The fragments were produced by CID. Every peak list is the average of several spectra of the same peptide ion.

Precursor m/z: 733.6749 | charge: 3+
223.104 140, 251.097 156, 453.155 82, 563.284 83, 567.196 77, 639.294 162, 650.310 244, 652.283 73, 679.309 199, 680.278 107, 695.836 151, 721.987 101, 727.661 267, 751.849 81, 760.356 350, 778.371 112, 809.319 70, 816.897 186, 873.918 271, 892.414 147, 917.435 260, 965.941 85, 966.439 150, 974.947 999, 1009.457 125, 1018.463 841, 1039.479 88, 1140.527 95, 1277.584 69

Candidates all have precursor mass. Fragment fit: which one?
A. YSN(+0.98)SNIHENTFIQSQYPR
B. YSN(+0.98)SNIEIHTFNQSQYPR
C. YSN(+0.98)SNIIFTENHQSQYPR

B: YSN(+0.98)SNIEIHTFNQSQYPR. Compare the matched b and y ions: 13 for A, 20 for B and 13 for C.

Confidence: very high
Labelled peaks: 223.104 a2, 251.097 b2, 453.155 b4, 563.284 y4, 567.196 b5, 639.294 y10(2+), 650.310 y5, 652.283 a6, 679.309 y17(3+), 680.278 b6, 695.836 y11(2+), 727.661 precursor-18(3+), 751.849 y12-17(2+), 760.356 y12(2+), 778.371 y6, 809.319 b7, 816.897 y13(2+), 873.918 y14(2+), 892.414 y7, 917.435 y15(2+), 965.941 y16-18(2+), 966.439 y16-17(2+), 974.947 y16(2+), 1009.457 y17-18(2+), 1018.463 y17(2+), 1039.479 y8, 1140.527 y9, 1277.584 y10